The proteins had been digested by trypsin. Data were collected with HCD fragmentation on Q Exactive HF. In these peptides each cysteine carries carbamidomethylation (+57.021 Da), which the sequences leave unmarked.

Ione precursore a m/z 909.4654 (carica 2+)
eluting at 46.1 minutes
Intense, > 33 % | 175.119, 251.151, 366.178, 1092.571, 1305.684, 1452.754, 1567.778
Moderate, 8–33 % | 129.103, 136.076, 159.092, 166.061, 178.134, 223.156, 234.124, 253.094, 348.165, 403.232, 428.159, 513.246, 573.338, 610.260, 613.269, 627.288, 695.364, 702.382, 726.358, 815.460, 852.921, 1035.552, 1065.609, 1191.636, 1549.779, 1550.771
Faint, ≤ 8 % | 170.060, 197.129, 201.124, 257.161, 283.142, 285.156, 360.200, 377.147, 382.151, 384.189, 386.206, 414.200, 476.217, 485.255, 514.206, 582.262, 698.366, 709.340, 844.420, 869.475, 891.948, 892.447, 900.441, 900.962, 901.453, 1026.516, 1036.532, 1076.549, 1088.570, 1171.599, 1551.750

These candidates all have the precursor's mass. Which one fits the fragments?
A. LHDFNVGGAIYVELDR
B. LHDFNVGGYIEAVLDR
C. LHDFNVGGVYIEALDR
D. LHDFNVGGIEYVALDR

Option B, LHDFNVGGYIEAVLDR. How many b and y ions does each candidate match? 14 for A, 17 for B, 14 for C and 15 for D.

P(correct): 99%
Assigned peaks: 175.119 is y(1) +R; 403.232 is y(3) +LD; 573.338 is y(5) +AV; 702.382 is y(6) +E; 815.460 is y(7) +I; 1035.552 is y(9) +GY; 1092.571 is y(10) +G; 1191.636 is y(11) +V; 1305.684 is y(12) +N; 1452.754 is y(13) +F; 1567.778 is y(14) +D; 852.921 is y(15) 2+ +H; 251.151 is b(2) +LH; 366.178 is b(3) +D; 513.246 is b(4) +F; 627.288 is b(5) +N; 726.358 is b(6) +V; 386.206 is y(3)-NH3; 1549.779 is y(14)-H2O; 348.165 is b(3)-H2O; 610.260 is b(5)-NH3; 709.340 is b(6)-NH3; 223.156 is a(2); 485.255 is a(4); 698.366 is a(6); 253.094 is internal HD; 377.147 is internal DFN; 476.217 is internal DFNV; 514.206 is internal HDFN; 136.076 is immonium Y; 1550.771 is y(14)-H2O iso1